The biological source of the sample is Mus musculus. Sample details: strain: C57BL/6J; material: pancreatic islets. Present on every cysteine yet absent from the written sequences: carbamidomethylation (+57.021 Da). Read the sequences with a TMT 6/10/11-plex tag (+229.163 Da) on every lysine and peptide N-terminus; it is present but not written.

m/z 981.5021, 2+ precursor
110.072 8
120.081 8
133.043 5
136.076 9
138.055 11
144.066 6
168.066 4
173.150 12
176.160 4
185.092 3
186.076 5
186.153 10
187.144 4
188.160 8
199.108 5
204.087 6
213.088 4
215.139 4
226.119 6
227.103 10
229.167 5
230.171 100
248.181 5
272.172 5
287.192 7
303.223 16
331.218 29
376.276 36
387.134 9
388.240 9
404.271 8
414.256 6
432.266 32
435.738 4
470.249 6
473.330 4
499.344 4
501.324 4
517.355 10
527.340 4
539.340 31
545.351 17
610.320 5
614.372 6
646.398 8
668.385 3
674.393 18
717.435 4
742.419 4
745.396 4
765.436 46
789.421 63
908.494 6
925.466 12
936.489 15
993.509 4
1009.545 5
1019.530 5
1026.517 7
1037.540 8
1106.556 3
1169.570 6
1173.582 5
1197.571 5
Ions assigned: 230.171 (whole tag); 789.421 (b5); 765.436 (y4); 376.276 (y1); 432.266 (b2); 539.340 (y2); 331.218 (b1); 674.393 (b4); 545.351 (b3); 303.223 (a1); 936.489 (b6); 925.466 (y5); 517.355 (a3); 227.103 (internal-PE); 387.134 (internal-CPE); 136.076 (immonium Y); 404.271 (a2); 120.081 (immonium F); 1037.540 (b7); 646.398 (a4); 1026.517 (y6); 414.256 (b2-H2O); 1169.570 (a8); 908.494 (a6); 1173.582 (y7); 133.043 (immonium C(cam)); 1019.530 (b7-H2O); 199.108 (internal-PE-CO); 1197.571 (b8); 1009.545 (a7); 215.139 (internal-TL); 527.340 (b3-H2O); 187.144 (internal-TL-CO); 668.385 (y3)
Likeliest peptide: TTLEN[+0.9840]FTCPEYK - near certain
Modifications: deamidation on N5
Chemical formula: C82[13C]8H138N16[15N]2O28S
Theoretical neutral mass: 1960.9858 Da
Mass error: +2.0 ppm
Share of listed intensity explained: 76%
Precursor neutral mass: 1960.990 Da
Order taken from the database: none